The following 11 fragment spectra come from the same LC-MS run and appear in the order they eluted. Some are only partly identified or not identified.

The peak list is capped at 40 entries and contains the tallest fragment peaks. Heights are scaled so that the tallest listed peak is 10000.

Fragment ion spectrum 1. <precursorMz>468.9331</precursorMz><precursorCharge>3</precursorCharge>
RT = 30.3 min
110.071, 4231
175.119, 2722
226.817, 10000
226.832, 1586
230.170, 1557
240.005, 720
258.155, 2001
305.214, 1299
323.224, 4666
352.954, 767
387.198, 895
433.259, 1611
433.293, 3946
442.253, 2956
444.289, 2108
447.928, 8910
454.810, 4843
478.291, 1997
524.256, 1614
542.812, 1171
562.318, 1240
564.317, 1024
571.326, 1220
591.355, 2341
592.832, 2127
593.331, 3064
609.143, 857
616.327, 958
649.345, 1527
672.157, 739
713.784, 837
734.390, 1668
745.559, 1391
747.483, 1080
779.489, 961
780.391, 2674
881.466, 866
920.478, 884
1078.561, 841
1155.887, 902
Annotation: nothing assigned
ID: no reliable match

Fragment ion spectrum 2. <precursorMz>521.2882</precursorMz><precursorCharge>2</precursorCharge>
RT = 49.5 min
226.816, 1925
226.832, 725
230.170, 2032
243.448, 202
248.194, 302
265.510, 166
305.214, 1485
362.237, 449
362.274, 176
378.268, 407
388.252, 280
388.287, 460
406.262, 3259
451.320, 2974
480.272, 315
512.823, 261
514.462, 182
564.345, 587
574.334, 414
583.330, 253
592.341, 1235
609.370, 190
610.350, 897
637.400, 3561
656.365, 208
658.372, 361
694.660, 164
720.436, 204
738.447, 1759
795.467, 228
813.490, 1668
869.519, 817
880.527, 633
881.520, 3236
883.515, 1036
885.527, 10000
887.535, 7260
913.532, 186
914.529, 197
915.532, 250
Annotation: nothing assigned
ID: no confident match

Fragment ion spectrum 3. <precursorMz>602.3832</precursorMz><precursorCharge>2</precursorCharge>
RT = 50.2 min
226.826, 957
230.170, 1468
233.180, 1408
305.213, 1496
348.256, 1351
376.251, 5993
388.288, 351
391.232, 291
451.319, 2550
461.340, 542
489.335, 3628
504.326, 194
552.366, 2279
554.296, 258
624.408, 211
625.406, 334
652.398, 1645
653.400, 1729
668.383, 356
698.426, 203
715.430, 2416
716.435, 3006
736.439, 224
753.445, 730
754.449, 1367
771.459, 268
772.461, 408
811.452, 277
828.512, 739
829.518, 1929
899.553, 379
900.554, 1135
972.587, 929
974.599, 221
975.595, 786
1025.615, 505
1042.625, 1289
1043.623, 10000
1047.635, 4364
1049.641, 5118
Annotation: nothing assigned
ID: not identified

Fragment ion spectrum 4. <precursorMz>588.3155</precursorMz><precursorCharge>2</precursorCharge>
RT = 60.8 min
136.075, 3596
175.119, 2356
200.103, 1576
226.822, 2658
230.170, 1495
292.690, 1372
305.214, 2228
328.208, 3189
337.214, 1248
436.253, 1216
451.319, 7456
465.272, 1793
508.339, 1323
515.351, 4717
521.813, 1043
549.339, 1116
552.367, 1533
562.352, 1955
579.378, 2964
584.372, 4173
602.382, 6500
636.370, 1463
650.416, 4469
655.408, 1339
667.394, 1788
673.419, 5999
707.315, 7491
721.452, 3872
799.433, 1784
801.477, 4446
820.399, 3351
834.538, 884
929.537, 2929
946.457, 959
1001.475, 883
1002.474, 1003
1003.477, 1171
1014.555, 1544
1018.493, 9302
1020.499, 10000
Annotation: 175.119 y1 +R, 436.253 b1 +(+304.21)-M, 549.339 b2 +I, 636.370 b3 +S, 799.433 b4 +Y, 136.075 Y immonium, 305.214 tag ion
ID: (+304.21)-MISYMAR
Probability: 65%
Probably mixed in: (+304.21)-PLSAQQLAAQK(+304.21), 3+, precursor 588.36. Ions: 451.319 y1, 515.351 b2, 579.378 y2, 602.382 b3, 650.416 y3, 673.419 b4, 721.452 y4, 801.477 b5, 834.538 y5, 929.537 b6

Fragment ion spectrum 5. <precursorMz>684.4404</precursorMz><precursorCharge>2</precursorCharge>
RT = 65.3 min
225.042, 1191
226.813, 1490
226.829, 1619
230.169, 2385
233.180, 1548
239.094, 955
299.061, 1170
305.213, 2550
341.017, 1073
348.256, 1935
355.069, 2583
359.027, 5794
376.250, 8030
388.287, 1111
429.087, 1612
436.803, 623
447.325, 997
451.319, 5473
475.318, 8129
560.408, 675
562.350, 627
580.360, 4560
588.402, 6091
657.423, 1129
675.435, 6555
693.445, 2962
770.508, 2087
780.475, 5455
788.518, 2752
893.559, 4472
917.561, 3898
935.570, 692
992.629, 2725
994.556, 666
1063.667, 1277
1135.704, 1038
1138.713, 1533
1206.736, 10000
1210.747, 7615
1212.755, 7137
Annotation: 451.319 y1 +K(+304.21), 580.360 y2 +E, 693.445 y3 +I, 780.475 y4 +S, 893.559 y5 +L, 992.629 y6 +V, 376.250 b1 +(+304.21)-A, 475.318 b2 +V, 588.402 b3 +L, 675.435 b4 +S, 788.518 b5 +I, 917.561 b6 +E, 562.350 y2-H2O, 657.423 b4-H2O, 770.508 b5-H2O, 348.256 a1, 447.325 a2, 560.408 a3, 305.213 tag ion
ID: (+304.21)-AVLSIEK(+304.21)
Probability: 95%
Calculated monoisotopic mass: 1366.8681 Da | Mass error: -1.4 ppm | Explained intensity: 57% | Bonds covered: 6 of 6 | Residues the ladder does not order: none

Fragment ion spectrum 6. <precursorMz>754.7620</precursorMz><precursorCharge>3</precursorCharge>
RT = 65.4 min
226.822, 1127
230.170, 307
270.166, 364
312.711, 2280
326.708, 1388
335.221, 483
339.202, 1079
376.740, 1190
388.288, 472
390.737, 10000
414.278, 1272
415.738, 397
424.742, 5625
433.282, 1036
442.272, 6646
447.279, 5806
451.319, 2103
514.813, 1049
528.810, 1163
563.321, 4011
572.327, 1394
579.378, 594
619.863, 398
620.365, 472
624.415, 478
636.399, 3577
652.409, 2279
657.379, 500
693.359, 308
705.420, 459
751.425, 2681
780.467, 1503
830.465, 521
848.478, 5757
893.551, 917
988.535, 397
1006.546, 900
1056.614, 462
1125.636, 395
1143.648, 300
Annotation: nothing assigned
ID: no peptide assigned

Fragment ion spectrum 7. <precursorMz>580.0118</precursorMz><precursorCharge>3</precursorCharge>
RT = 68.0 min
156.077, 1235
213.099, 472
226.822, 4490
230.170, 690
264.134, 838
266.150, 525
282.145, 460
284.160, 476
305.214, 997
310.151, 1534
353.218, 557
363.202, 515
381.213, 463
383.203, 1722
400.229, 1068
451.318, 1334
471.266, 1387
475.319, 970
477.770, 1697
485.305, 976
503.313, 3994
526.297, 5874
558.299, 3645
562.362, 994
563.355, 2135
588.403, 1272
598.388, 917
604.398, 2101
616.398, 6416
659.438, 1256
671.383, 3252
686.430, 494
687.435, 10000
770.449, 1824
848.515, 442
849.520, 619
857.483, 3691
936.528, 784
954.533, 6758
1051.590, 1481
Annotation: nothing assigned
ID: not identified

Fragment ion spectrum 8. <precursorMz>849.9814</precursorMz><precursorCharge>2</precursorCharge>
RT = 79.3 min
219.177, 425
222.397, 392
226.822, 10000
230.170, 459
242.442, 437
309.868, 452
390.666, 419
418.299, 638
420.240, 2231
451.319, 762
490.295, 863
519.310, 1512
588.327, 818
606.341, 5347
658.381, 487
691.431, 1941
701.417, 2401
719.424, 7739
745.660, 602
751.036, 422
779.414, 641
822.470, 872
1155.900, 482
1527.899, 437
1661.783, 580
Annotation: nothing assigned
ID: unassigned

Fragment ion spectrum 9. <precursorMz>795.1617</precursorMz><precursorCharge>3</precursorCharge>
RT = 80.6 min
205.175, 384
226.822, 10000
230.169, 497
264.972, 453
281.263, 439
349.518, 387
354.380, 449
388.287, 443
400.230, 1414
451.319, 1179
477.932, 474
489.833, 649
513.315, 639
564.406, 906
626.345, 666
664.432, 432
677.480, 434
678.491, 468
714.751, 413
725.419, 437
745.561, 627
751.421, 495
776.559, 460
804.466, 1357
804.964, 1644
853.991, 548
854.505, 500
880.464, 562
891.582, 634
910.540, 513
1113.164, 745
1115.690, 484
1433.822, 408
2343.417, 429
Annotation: 451.319 y1 +K(+304.21), 564.406 y2 +L, 677.480 y3 +L, 776.559 y4 +V, 891.582 y5 +D, 489.833 b3^2+ +(+304.21)-QK(+304.21)L, 804.466 b9^2+, 853.991 b10^2+ +V, 910.540 b11^2+ +L, 804.964 b9^2+ isotope
ID: (+304.21)-QK(+304.21)LAQDTVDVLLK(+304.21)
Probability: 95%
Calculated monoisotopic mass: 2382.4668 Da | Mass error: -1.5 ppm | Explained intensity: 27% | Bonds covered: 6 of 12 | Residues the ladder does not order: Q1-L3, A4-V8

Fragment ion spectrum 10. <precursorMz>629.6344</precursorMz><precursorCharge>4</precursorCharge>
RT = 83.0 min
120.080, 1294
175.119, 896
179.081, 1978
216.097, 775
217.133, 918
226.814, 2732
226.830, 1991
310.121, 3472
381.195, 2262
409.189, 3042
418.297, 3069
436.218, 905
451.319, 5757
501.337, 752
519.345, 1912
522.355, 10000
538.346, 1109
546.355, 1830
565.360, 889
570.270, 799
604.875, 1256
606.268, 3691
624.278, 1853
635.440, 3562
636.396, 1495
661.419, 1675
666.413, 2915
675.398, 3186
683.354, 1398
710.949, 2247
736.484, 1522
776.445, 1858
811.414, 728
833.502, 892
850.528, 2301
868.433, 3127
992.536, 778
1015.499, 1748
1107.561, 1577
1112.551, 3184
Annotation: nothing assigned
ID: unidentified
A peptide near this m/z would explain some peaks: (+304.21)-LQETPFGQLTYMR, 3+, precursor 630.00. Ions: 175.119 y1, 546.355 b2, 570.270 y4, 675.398 b3, 683.354 y5, 776.445 b4, 811.414 y6, 868.433 y7, 1015.499 y8, 1112.551 y9

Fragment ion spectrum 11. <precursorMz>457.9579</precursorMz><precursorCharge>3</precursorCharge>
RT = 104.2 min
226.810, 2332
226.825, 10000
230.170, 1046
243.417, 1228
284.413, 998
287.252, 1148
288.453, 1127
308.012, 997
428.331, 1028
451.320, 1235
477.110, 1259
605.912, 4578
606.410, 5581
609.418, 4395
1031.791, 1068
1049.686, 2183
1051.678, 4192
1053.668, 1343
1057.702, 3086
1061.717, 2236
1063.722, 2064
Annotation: nothing assigned
ID: unassigned

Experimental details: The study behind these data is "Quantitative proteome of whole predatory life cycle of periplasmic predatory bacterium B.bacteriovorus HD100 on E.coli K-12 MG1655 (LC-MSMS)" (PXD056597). Organism(s): Bdellovibrio bacteriovorus HD100. Sample conditions: strain: HD100 and K-12 MG1655; material: cell pellet; genotype: wild type; medium: Ca/HEPES buffer. The peptides result from digestion with trypsin. Instrument: Orbitrap Fusion Lumos.